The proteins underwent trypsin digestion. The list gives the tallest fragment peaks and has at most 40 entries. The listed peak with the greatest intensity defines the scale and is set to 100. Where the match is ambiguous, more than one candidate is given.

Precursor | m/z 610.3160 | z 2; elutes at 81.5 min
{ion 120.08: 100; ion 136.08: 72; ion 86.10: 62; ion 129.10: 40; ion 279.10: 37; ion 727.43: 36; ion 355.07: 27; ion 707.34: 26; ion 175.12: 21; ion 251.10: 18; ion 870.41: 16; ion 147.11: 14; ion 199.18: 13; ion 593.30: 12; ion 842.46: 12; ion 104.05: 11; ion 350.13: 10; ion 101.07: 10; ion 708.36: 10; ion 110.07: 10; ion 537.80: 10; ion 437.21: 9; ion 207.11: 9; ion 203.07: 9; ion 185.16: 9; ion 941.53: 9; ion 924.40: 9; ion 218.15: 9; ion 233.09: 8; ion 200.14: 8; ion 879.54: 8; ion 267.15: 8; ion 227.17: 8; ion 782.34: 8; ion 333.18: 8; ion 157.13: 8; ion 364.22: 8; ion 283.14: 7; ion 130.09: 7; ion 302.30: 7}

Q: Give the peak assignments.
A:
y(1) +K: 147.11
y(2) +A: 218.15
y(3) +D: 333.18
y(7): 727.43
y(7)++: 364.22
y(8) +D: 842.46
y(9) +V: 941.53
b(2) +YD: 279.10
y(1)-H2O: 129.10
y(1)-NH3: 130.09
y(2)-H2O: 200.14
a(2): 251.10
internal-LL-CO: 199.18
internal-LL: 227.17
immonium L/I: 86.10
immonium Y: 136.08

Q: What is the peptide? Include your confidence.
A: YDVDPALLDAK (99%)

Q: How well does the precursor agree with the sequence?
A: Using the theoretical m/z of 610.3139, one obtains an error of +3.5 ppm.

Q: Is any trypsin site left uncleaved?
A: No, none.

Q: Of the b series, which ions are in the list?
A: b2.

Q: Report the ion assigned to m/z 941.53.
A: Peak at m/z 941.53, assigned y(9): the last 9 residues (VDPALLDAK), charge 1+.